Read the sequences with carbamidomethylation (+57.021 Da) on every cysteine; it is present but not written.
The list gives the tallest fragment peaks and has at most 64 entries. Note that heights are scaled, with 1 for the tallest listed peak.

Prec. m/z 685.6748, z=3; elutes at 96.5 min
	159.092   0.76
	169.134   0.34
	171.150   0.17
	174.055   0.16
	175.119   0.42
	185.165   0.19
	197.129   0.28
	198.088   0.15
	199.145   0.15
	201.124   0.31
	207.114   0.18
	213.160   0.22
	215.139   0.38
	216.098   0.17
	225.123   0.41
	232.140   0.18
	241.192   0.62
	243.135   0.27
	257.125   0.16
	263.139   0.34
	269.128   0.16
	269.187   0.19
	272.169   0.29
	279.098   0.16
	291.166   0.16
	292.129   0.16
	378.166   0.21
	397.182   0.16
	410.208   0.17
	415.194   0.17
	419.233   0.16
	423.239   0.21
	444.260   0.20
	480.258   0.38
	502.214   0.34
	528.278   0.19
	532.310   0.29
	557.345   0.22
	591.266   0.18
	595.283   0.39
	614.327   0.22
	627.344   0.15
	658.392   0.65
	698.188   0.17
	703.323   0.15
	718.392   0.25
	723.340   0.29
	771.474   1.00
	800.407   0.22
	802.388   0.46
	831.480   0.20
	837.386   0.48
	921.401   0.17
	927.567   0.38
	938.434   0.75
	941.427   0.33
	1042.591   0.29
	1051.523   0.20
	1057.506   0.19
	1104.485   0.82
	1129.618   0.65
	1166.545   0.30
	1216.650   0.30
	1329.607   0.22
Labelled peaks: 175.12 y1 +R, 232.14 y2 +G, 480.26 y4 +TF, 595.28 y5 +D, 723.34 y6 +Q, 837.39 y7 +N, 938.43 y8 +T, 1051.52 y9 +I, 1166.55 y10 +D, 1329.61 y11 +Y, 257.13 b3 +GAQ, 415.19 b5 +SA, 528.28 b6 +I, 627.34 b7 +V, 921.40 y8-NH3, 397.18 b5-H2O, 378.17 internal VYD
Peptide call: GAQSAIVVYDITNQDTFGR (near certain)
PTMs: none
Monoisotopic mass: 2054.0069 Da
Precursor error: -2.1 ppm
Share of listed intensity explained: 25%
From protein: small monomeric GTPase (733058, Q19N36)
Protein's organism: Bombyx mori
Observed mass: 2054.003 Da

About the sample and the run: The sample is from Bombyx mori. Enzyme used for proteolysis: trypsin. MS/MS on Orbitrap Exploris 480, fragmentation by HCD.